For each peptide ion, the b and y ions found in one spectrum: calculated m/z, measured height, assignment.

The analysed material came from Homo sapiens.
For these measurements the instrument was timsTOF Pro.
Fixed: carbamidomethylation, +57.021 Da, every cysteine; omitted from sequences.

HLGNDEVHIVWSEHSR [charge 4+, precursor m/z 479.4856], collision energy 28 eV
251.150=346 = b2
262.151=402 = y2
399.210=577 = y3
422.215=235 = b4
450.720=504 = y7^2+
451.709=846 = b8^2+
508.251=222 = b9^2+
528.253=474 = y4
537.242=47 = b5
557.786=192 = b10^2+
575.791=564 = y9^2+
615.284=1000 = y5
666.284=603 = b6
689.847=286 = y11^2+
747.360=56 = y12^2+
765.353=521 = b7
801.364=551 = y6
804.382=90 = y13^2+
832.892=397 = y14^2+
900.432=329 = y7
902.411=141 = b8
1013.516=363 = y8
1150.575=154 = y9

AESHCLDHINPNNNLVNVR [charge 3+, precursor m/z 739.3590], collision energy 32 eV
388.230=398 = y3
407.163=408 = b7^2+
475.693=204 = b8^2+
520.286=718 = y9^2+
585.209=262 = b5
589.256=1000 = b10^2+
714.426=505 = y6
813.320=543 = b7
828.469=485 = y7
914.923=515 = b16^2+
942.512=748 = y8
950.378=524 = b8
964.979=495 = y16^2+
1039.564=563 = y9
1063.463=456 = b9
1153.607=117 = y10
1177.505=214 = b10

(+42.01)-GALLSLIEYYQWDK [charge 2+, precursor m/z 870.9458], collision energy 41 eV
262.140=366 = y2
284.160=109 = b3
397.245=73 = b4
484.277=132 = b5
597.361=118 = b6
710.445=84 = b7
739.341=1000 = y5
839.487=298 = b8
902.404=741 = y6
1002.551=76 = b9
1344.647=38 = y10
1479.752=55 = b12
1594.779=33 = b13

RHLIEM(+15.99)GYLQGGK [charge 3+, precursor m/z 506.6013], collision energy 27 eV
260.671=314 = b4^2+
261.156=718 = y3
294.167=847 = b2
325.193=726 = b5^2+
389.214=379 = y4
398.710=460 = b6^2+
407.251=807 = b3
427.221=524 = b7^2+
502.298=1000 = y5
520.335=460 = b4
649.378=621 = b5
665.362=419 = y6
722.383=371 = y7
796.413=403 = b6
853.435=363 = b7
869.419=508 = y8
998.461=161 = y9